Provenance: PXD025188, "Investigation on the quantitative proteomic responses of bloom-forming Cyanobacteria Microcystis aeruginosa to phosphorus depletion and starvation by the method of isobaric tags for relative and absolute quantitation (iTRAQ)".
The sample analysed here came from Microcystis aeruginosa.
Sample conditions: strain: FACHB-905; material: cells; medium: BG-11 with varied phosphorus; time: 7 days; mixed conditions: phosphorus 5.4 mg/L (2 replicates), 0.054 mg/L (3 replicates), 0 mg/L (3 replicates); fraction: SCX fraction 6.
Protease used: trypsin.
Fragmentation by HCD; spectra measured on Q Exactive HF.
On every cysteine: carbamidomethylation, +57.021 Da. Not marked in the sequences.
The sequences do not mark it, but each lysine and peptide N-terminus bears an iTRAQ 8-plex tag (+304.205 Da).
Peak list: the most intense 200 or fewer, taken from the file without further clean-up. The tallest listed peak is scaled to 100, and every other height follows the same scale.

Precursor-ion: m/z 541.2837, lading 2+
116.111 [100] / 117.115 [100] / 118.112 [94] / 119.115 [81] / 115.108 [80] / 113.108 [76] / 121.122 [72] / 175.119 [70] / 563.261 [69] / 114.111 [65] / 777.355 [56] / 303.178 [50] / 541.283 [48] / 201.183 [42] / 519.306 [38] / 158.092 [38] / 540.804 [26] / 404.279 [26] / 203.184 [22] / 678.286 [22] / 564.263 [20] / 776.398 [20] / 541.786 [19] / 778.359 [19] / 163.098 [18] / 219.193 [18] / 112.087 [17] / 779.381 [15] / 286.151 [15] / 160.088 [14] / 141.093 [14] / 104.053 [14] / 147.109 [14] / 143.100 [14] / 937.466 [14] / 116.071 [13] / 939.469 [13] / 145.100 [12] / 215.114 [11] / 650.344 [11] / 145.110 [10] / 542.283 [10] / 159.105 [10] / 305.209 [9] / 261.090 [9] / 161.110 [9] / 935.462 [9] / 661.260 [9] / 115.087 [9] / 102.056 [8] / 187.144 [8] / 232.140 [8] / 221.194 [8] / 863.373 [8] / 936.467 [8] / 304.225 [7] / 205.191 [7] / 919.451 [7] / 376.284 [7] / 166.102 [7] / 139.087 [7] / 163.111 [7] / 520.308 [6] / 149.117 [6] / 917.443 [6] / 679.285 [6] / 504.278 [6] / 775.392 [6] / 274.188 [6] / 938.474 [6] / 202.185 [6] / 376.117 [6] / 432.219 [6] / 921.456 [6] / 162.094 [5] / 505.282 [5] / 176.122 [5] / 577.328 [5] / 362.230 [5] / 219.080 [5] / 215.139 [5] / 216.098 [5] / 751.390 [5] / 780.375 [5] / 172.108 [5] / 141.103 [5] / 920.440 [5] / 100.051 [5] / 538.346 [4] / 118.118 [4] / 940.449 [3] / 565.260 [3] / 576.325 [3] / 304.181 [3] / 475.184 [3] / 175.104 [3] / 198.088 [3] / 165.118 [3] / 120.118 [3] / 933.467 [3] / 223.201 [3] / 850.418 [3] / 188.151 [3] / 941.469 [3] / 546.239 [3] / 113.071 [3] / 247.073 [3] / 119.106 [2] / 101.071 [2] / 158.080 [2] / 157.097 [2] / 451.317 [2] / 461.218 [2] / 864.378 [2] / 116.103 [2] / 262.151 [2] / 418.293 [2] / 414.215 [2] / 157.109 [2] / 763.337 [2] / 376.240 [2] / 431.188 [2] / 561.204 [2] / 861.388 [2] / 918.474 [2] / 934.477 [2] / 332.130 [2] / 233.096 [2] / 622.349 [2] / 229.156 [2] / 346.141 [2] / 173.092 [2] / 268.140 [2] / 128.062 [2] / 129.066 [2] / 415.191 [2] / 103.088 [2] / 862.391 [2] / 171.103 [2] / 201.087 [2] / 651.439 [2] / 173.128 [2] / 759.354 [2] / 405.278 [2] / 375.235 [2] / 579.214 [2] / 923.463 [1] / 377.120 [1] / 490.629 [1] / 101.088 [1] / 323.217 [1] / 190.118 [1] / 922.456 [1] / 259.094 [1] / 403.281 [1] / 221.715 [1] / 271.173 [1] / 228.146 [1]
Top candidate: VDMEAGR
Est. probability: 99%
Other contenders: none close
Formula: C37[13C]7H76N13[15N]O15S
Calculated monoisotopic mass: 1080.5540 Da
Precursor mass error: -1.1 ppm
Source protein: Trigger factor (tig, B0JL93)
Protein positions: 197-203
Species: Microcystis aeruginosa
Observed mass: 1080.553 Da
Stretches of unproven order: none
Assigned peaks: y1 +R at 175.119, y2 +G at 232.140, y3 +A at 303.178, y4 +E at 432.219, y5 +M at 563.261, y6 +D at 678.286, b1 +V at 404.279, b2 +D at 519.306, b3 +M at 650.344, b4 +E at 779.381, b5 +A at 850.418, y1-H2O at 157.109, y1-NH3 at 158.092, y2-NH3 at 215.114, y3-NH3 at 286.151, y4-H2O at 414.215, y4-NH3 at 415.191, y5-NH3 at 546.239, y6-NH3 at 661.260, a1 at 376.284, a3 at 622.349, a4 at 751.390, prec^2 at 541.283, int AG-CO at 101.071, int AG at 129.066, int EA-CO at 173.092, int EA at 201.087, int DM-CO at 219.080, int ME-CO at 233.096, int DM at 247.073, int ME at 261.090, int DME at 376.117, immonium E at 102.056, immonium M at 104.053, immonium R-NH3 at 112.087, reporter ion at 113.108, reporter ion at 114.111, reporter ion at 115.108, reporter ion at 116.103, reporter ion at 116.111, reporter ion at 117.115, reporter ion at 118.112, reporter ion at 118.118, reporter ion at 119.106, reporter ion at 119.115, reporter ion at 120.118, reporter ion at 121.122, y1 isotope at 176.122, y3 isotope at 304.181, int DME isotope at 377.120, b2 isotope at 520.308, prec^2 isotope at 541.786, prec^2 2nd isotope at 542.283, y5 isotope at 564.263, y6 isotope at 679.285